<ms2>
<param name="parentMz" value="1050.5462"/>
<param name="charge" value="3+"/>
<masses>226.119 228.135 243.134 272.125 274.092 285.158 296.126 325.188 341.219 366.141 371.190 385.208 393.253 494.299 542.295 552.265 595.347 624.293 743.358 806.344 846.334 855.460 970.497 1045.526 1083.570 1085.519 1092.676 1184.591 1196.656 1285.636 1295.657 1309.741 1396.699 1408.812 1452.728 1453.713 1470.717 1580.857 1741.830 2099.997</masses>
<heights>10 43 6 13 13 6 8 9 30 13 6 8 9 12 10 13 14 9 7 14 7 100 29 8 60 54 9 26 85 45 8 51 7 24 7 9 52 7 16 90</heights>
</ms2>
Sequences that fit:
1. NIILEEGK[+57.0215]EILVGDVGQTVDDPYTTFVK (very low)
2. NIILEE[+57.0215]GKEILVGDVGQTVDDPYTTFVK (very low)
3. NIILE[+57.0215]EGKEILVGDVGQTVDDPYTTFVK (very low)
4. NIILEEGKE[+57.0215]ILVGDVGQTVDDPYTTFVK (very low)
Ion assignments (first sequence):
- 228.135: b2
- 243.134: LE internal
- 272.125: VGD internal
- 285.158: VGQ internal
- 341.219: b3
- 385.208: LVGD internal
- 393.253: y3
- 494.299: y4
- 542.295: b9++
- 595.347: y5
- 855.460: y7
- 970.497: y8
- 1083.570: b9
- 1085.519: y9
- 1184.591: y10
- 1196.656: b10
- 1285.636: y11
- 1309.741: b11
- 1396.699: y25-NH3++
- 1408.812: b12
- 1452.728: b26++
- 1470.717: y13
- 1580.857: b14
- 1741.830: y16

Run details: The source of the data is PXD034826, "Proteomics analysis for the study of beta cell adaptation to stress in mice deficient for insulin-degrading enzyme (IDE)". The sample was obtained from Mus musculus. Sample conditions: strain: NOD; material: pancreatic islets. Proteins were digested with trypsin. The mass spectrometer used for acquisition was timsTOF. Fragment peaks have been charge-reduced to 1+ wherever their charge could be determined.